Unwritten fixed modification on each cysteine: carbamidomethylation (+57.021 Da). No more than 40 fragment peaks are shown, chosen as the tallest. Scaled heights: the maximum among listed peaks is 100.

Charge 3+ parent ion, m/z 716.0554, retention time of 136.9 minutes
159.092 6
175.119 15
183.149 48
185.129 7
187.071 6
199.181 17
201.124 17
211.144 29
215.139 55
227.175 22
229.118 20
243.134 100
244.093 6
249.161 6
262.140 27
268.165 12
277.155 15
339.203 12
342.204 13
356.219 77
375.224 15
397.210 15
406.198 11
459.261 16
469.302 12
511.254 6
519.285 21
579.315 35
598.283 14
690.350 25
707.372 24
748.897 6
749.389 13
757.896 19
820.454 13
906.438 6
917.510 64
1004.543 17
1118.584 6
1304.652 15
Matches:
1) IELLYPLGENSPIQGFLDK, confident, 99%
Modifications: none
Precursor mass error: +4.0 ppm
Share of listed intensity explained: 93%
Cleavages seen: 13 of 18
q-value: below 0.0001
Protein: methylmalonyl-CoA epimerase (SPO0932, Q5LUX0)
Residues: 55-73
Taxon: Ruegeria pomeroyi
Precursor neutral mass: 2145.144 Da
Residues the ladder does not order: I1-E2, P6-L7, G8-E9, G15-F16, D18-K19
Labelled peaks: 183.149 -> PL-28 internal, 187.071 -> GE internal, 199.181 -> LL-28 internal, 201.124 -> LD-28 internal, 211.144 -> PL internal, 215.139 -> a2, 227.175 -> LL internal, 229.118 -> LD internal, 243.134 -> b2, 244.093 -> EN internal, 249.161 -> LY-28 internal, 262.140 -> y2, 268.165 -> PLG internal, 277.155 -> LY internal, 339.203 -> PIQ internal, 356.219 -> b3, 375.224 -> y3, 397.210 -> PLGE internal, 459.261 -> y8^2, 469.302 -> b4, 511.254 -> PLGEN internal, 519.285 -> ELLY internal, 579.315 -> y5, 598.283 -> PLGENS internal, 690.350 -> y6-17, 707.372 -> y6, 748.897 -> y14-18^2, 749.389 -> y14-17^2, 757.896 -> y14^2, 820.454 -> y7, 917.510 -> y8, 1004.543 -> y9, 1118.584 -> y10, 1304.652 -> y12

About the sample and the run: The study covers Alteromonas macleodii and Ruegeria pomeroyi DSS-3. Conditions of this sample: strain: DSS-3; material: cells; medium: acetate. Protease used: trypsin. Spectrometer: Orbitrap Fusion.